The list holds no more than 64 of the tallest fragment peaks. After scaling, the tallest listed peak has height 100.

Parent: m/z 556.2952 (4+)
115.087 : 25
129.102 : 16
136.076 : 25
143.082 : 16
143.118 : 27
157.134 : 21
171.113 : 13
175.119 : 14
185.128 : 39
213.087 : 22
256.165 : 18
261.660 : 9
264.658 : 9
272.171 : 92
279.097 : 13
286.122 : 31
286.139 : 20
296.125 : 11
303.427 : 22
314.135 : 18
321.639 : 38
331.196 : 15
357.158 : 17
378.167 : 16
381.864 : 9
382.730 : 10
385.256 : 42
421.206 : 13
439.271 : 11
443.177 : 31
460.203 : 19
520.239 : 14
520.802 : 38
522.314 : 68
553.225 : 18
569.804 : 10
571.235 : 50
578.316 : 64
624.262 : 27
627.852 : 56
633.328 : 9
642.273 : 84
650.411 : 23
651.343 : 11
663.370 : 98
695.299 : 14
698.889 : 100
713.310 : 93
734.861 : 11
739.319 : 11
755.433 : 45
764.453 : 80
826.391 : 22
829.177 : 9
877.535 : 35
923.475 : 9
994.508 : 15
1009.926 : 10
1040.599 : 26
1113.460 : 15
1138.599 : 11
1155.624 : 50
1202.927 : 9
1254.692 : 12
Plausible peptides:
  PDTEQAALAAVDYINKHLPR | 0.99
Modified residues: none; Monoisotopic mass: 2221.1491 Da; Mass error: +1.2 ppm; Share of listed intensity explained: 83%; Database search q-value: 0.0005; Protein match: Alpha-2-HS-glycoprotein (AHSG, P12763); Residues: 35-54; Precursor neutral mass: 2221.152 Da; Specificity: one end was not made by the enzyme; Order taken from the database: P1-D2
Peak labels:
y12^2+ 698.889
y11^2+ 663.370
b7 713.310
y2 272.171
b6 642.273
y6 764.453
y4 522.314
y9^2+ 578.316
y10^2+ 627.852
b5 571.235
y9 1155.624
y13^2+ 755.433
y3 385.256
int. AL 185.128
y8^2+ 520.802
y7 877.535
b4 443.177
int. AV-CO 143.118
b6-H2O 624.262
y8 1040.599
int. AA-CO 115.087
imm(Y) 136.076
y5 650.411
b2 213.087
b8 826.391
int. AL-CO 157.134
a3 286.139
b3 314.135
int. AAL 256.165
b5-H2O 553.225
int. VDY 378.167
int. AA 143.082
b7-H2O 695.299
y1 175.119
int. DY 279.097
int. AV 171.113
y10 1254.692
b3-H2O 296.125
y7^2+ 439.271
y9-NH3 1138.599
y9-NH3^2+ 569.804
y6^2+ 382.730
y4^2+ 261.660

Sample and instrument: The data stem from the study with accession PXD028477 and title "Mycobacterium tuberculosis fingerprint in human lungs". The study covers Homo sapiens and Mycobacterium tuberculosis H37Rv. The protease here was trypsin. Measurements were performed with Q Exactive HF-X as the instrument.